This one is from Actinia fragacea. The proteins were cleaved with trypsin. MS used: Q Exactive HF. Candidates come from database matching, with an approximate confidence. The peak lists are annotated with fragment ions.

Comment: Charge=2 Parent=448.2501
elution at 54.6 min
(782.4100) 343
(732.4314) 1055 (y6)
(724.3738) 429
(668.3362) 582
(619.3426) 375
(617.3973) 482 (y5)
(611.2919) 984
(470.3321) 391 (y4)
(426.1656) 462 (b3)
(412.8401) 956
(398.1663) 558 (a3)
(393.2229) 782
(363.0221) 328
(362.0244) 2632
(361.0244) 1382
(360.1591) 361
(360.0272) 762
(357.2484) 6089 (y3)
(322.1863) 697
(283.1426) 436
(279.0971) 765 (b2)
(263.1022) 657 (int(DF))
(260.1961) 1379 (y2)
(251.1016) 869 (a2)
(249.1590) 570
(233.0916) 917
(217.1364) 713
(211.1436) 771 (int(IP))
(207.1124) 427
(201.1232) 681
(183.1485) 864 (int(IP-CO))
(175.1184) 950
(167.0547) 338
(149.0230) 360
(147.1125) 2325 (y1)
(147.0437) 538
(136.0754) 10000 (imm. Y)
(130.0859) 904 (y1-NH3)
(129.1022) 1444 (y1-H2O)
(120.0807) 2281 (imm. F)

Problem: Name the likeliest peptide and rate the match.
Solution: {"YDFIPLK": "99%"}

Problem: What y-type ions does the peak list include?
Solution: y1, y2, y3, y4, y5 and y6.

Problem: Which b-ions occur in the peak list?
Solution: b2 and b3.

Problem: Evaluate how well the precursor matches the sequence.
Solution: The calculated m/z equals 448.2498; accordingly, the error equals +0.6 ppm.